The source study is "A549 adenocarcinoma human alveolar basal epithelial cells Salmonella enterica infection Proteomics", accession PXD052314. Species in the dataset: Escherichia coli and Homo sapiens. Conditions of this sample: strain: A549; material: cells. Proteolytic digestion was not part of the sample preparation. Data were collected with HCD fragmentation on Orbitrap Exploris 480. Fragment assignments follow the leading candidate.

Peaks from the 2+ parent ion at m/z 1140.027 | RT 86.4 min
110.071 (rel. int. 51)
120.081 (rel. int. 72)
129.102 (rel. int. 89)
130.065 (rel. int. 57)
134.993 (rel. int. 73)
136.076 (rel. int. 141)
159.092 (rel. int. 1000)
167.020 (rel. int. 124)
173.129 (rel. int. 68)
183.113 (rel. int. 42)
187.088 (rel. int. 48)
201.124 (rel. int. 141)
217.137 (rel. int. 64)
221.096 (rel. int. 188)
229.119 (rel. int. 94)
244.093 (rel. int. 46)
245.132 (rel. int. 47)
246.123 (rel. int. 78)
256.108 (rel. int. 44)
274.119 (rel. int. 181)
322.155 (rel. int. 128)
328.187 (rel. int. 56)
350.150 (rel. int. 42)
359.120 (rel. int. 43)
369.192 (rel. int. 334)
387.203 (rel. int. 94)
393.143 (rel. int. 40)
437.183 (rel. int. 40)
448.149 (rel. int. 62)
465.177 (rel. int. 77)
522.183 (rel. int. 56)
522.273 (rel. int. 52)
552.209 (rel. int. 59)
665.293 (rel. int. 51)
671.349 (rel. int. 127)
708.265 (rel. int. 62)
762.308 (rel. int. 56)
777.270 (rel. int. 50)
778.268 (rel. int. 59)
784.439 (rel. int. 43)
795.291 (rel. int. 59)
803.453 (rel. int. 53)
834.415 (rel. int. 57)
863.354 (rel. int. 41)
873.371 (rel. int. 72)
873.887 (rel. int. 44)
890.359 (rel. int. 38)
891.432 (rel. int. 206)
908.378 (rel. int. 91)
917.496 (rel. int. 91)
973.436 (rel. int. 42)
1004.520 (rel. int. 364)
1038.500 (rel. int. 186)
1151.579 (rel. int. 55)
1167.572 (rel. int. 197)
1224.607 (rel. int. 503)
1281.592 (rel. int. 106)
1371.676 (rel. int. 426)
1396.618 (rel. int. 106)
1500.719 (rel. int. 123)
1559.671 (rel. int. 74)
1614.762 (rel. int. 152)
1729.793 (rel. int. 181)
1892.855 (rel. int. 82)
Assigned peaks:
* 120.081 = F immonium
* 136.076 = Y immonium
* 159.092 = W immonium
* 173.129 = a2
* 183.113 = b2-18
* 201.124 = b2
* 217.137 = internal LM-28
* 221.096 = y2
* 229.119 = internal DL
* 244.093 = internal NE
* 245.132 = internal LM
* 246.123 = internal SW-28
* 256.108 = internal SW-18
* 274.119 = internal SW
* 322.155 = internal WY-28
* 328.187 = internal VDL
* 350.150 = internal WY
* 359.120 = internal DNE
* 369.192 = b3-18
* 387.203 = b3
* 393.143 = internal YDN
* 437.183 = internal SWY
* 465.177 = internal WYD
* 522.183 = internal YDNE
* 552.209 = internal SWYD
* 665.293 = b5
* 762.308 = b6-17
* 803.453 = y7
* 908.378 = b7
* 917.496 = y8
* 973.436 = b16^2
* 1004.520 = y9
* 1224.607 = y11
* 1371.676 = y12
* 1500.719 = y13
* 1614.762 = y14
* 1729.793 = y15
* 1892.855 = y16
Hits:
1. ISWYDNEFGYSNRVVDLMA: 99%
Mods: none | Formula: C103H147N25O32S | Explained intensity: 72% | Backbone bonds with an ion: 12 of 18 | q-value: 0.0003 | Measured neutral mass: 2278.039 Da